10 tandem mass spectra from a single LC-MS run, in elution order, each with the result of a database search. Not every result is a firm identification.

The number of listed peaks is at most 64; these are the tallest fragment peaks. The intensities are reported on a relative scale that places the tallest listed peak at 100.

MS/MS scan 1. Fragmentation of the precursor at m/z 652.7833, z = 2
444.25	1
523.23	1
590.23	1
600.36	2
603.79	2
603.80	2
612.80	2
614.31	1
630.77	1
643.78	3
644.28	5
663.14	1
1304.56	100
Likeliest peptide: TTGY[Phospho]SDRPTAR
Certainty: 0.65
Other possibilities: TTGYS[Phospho]DRPTAR 0.20; another sequence or form 0.15
Localization is not certain.
Species: Homo sapiens
Marked peaks, assuming the first: 444.25: y4, 600.36: y5, 523.23: y8^2+, 603.80: parent-H3PO4^2+, 643.78: parent-H2O^2+, 644.28: parent-NH3^2+, 1304.56: parent

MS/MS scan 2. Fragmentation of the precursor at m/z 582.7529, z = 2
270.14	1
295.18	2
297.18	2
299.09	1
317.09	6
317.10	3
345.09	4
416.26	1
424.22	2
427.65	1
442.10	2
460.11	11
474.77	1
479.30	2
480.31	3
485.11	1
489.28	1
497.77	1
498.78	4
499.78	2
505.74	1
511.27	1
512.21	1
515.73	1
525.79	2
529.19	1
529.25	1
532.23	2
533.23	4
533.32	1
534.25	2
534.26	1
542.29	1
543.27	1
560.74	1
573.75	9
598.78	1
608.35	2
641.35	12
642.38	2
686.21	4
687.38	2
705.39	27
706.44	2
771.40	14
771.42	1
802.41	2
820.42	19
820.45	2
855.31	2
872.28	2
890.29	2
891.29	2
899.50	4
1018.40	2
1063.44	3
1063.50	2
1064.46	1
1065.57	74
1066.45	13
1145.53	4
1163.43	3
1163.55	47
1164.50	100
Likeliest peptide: TY[Phospho]DPEGFKK
Certainty: 0.99
Other possibilities: nothing close
Precursor mass error: +1.1 ppm
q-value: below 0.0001
Order not shown by the fragments: G6-F7
Marked peaks: 479.30: y4, 608.35: y5, 705.39: y6, 820.42: y7, 1063.44: y8, 532.23: y8^2+, 345.09: b2, 460.11: b3, 686.21: b5, 890.29: b7, 1018.40: b8, 687.38: y6-H2O, 802.41: y7-H2O, 442.10: b3-H2O, 872.28: b7-H2O, 317.09: a2, 573.75: parent-H2O^2+, 1164.50: parent

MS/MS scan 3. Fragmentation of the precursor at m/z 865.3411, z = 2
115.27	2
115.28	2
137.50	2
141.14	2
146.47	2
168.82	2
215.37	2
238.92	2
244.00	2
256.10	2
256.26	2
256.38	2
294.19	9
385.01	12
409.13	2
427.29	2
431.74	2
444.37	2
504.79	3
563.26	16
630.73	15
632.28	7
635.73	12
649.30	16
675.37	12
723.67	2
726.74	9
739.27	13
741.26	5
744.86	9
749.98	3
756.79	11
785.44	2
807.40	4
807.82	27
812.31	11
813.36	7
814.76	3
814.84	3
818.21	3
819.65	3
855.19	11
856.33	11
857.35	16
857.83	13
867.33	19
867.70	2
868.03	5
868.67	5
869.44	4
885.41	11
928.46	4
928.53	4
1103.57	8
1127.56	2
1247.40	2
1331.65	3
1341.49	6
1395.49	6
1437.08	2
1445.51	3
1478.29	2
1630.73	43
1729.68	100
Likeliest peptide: S[Phospho]PAKVS[Phospho]DGGSSSTDFK
Certainty: 0.40
Other possibilities: S[Phospho]PAKVSDGGSSS[Phospho]TDFK 0.05; S[Phospho]PAKVSDGGSSST[Phospho]DFK 0.05; S[Phospho]PAKVSDGGSS[Phospho]STDFK 0.05; another sequence or form 0.45
Localization is not certain.
Marked peaks, assuming the first: 885.41: y9, 563.26: b5, 632.28: b6-H3PO4, 856.33: parent-H2O^2+, 1729.68: parent

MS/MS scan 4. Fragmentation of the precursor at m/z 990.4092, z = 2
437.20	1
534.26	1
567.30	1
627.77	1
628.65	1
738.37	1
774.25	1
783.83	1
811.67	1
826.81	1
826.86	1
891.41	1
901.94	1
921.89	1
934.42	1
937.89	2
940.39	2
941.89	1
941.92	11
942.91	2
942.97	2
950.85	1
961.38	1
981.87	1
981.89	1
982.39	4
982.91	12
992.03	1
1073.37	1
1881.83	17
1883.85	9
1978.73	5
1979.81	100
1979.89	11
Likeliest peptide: RLS[Phospho]LGQGDS[Phospho]TEAATEER
Certainty: 0.30
Other possibilities: RLS[Phospho]LGQGDST[Phospho]EAATEER 0.15; RLSLGQGDS[Phospho]T[Phospho]EAATEER 0.05; another sequence or form 0.50
Localization is not certain.
Marked peaks, assuming the first: 534.26: y4, 437.20: b3, 981.89: parent-NH3^2+, 1979.81: parent

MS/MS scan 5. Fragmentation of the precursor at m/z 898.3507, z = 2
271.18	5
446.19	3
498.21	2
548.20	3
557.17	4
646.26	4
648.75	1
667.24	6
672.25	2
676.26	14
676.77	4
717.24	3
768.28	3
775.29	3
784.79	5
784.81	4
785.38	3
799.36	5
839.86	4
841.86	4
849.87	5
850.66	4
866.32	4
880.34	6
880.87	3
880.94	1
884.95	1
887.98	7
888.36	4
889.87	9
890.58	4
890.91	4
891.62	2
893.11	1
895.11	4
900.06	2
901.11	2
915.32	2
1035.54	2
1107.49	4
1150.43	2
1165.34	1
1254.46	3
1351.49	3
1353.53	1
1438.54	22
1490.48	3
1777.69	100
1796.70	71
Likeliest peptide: EVESPY[Phospho]EVHDY[Phospho]IR
Certainty: 0.90
Other possibilities: nothing close
Precursor mass error: -1.9 ppm
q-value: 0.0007
Species: Homo sapiens
Order not shown by the fragments: E1-E3, Y6-H9, D10-R13
Marked peaks: 646.26: y4, 1254.46: y8, 1351.49: y9, 676.26: y9^2+, 1438.54: y10, 1150.43: b9, 271.18: y2-NH3, 667.24: y9-H2O^2+, 775.29: y11-H2O^2+, 1490.48: b11-H2O

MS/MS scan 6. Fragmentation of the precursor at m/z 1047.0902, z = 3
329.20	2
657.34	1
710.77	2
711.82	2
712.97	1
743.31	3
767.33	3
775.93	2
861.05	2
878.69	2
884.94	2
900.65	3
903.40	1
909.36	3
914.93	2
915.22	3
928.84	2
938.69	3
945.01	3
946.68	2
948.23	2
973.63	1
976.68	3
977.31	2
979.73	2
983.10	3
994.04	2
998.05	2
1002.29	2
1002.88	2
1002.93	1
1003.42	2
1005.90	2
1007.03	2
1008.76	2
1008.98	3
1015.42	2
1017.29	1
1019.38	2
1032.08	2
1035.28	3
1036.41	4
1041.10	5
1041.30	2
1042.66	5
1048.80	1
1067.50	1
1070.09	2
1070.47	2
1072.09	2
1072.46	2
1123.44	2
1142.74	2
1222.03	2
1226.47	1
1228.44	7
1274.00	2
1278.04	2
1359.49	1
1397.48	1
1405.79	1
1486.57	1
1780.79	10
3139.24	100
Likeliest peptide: NTS[Phospho]SDNSDVEVMPAQSPREDEES[Phospho]SIQK
Certainty: 0.05
Other possibilities: NTS[Phospho]SDNSDVEVMPAQSPREDEESS[Phospho]IQK 0.05; NTSS[Phospho]DNSDVEVMPAQSPREDEES[Phospho]SIQK 0.05; NTSS[Phospho]DNSDVEVMPAQSPREDEESS[Phospho]IQK 0.05; another sequence or form 0.80
Localization is not certain.
Marked peaks, assuming the first: 1015.42: y8, 1780.79: y15, 1070.47: y18^2+, 1278.04: y22^2+, 1228.44: b11, 1359.49: b12, 1041.10: parent-H2O^3+, 3139.24: parent

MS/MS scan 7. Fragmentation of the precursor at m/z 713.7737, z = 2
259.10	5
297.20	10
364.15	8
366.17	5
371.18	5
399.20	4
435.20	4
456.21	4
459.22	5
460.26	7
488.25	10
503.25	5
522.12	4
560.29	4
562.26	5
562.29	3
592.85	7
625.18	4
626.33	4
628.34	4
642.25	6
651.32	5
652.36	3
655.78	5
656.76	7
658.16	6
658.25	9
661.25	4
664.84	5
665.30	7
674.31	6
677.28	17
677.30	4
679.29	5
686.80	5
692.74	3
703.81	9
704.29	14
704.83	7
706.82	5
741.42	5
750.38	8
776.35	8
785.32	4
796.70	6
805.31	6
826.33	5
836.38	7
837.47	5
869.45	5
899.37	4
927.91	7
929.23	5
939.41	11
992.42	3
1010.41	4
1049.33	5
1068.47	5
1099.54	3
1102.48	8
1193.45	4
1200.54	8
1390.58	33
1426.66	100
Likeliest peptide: SFEEEFGTAS[Phospho]DK
Certainty: 0.55
Other possibilities: SFEEEFGT[Phospho]ASDK 0.30
Localization is not certain.
Species: Homo sapiens
Marked peaks, assuming the first: 658.25: y6, 805.31: y7, 364.15: b3, 826.33: b7, 503.25: y5-H3PO4, 836.38: y8-H3PO4, 661.25: y11-H2O^2+

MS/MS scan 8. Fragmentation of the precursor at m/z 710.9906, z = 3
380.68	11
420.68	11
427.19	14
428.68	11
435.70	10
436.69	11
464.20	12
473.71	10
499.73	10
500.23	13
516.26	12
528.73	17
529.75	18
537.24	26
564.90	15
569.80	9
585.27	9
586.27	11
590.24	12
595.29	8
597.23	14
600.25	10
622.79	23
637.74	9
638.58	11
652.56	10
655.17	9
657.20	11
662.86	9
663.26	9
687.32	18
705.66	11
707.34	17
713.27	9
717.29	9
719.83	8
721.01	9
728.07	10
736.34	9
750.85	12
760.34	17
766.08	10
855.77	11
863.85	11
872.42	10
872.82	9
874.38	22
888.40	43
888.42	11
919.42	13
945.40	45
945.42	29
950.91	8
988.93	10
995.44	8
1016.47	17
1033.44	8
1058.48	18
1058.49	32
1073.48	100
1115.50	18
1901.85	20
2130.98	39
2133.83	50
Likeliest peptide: RPFDGEDGALGQQQY[Phospho]LTR
Certainty: 0.90
Other possibilities: nothing close
Precursor mass error: -1.5 ppm
Species: Homo sapiens
Order not shown by the fragments: R1-D4, G5-G8, Q14-R18
Marked peaks: 760.34: y5, 380.68: y5^2+, 888.40: y6, 1016.47: y7, 1073.48: y8, 537.24: y8^2+, 516.26: b4, 874.38: b8, 945.40: b9, 1058.49: b10, 529.75: b10^2+, 1115.50: b11, 435.70: y6-H2O^2+, 499.73: y7-H2O^2+, 528.73: y8-NH3^2+, 585.27: y9-NH3^2+, 428.68: b8-H2O^2+, 464.20: b9-H2O^2+, 2130.98: parent

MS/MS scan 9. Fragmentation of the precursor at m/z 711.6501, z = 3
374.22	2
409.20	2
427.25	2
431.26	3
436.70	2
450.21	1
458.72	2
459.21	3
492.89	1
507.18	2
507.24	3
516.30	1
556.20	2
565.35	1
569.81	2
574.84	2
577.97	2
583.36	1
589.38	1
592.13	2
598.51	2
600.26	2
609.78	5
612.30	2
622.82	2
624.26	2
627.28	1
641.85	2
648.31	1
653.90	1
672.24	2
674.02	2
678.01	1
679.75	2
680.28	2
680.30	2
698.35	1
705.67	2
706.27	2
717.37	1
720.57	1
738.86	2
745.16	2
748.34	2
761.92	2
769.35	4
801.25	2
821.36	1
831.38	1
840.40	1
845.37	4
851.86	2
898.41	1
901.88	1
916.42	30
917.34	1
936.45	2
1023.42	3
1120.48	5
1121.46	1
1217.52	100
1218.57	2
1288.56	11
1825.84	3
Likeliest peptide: AERDPEFAPPSDY[Phospho]FVGQK
Certainty: 0.90
Other possibilities: nothing close
Precursor mass error: +1.5 ppm
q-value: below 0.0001
Species: Homo sapiens
Order not shown by the fragments: A1-D4, P5-F7, S11-D12, Y13-F14, V15-K18
Marked peaks: 431.26: y4, 821.36: y6, 1023.42: y8, 1120.48: y9, 1217.52: y10, 1288.56: y11, 831.38: y14^2+, 845.37: b7, 916.42: b8, 458.72: b8^2+, 507.24: b9^2+, 851.86: b14^2+, 600.26: y10-H2O^2+, 680.30: b6-H2O, 898.41: b8-H2O

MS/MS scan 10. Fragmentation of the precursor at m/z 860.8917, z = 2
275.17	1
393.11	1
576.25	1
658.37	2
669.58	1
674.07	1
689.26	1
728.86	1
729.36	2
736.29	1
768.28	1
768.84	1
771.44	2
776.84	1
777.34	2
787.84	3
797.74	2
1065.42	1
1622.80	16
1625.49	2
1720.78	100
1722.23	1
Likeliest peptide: APGSAGHY[Phospho]ELPWVEK
Certainty: 0.35
Other possibilities: APGS[Phospho]AGHYELPWVEK 0.25; another sequence or form 0.40
Localization is not certain.
Marked peaks, assuming the first: 771.44: y6, 776.84: y13^2+, 787.84: b14^2+, 1720.78: parent, 777.34: y13^2+ M+1

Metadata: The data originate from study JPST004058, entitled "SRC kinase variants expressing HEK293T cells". Species: Homo sapiens. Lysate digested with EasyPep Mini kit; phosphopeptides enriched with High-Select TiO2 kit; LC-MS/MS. Sample details: strain: HEK293T; material: cell lysate; extract: TiO2 phosphopeptide enrichment. Proteins were subjected to digestion with trypsin.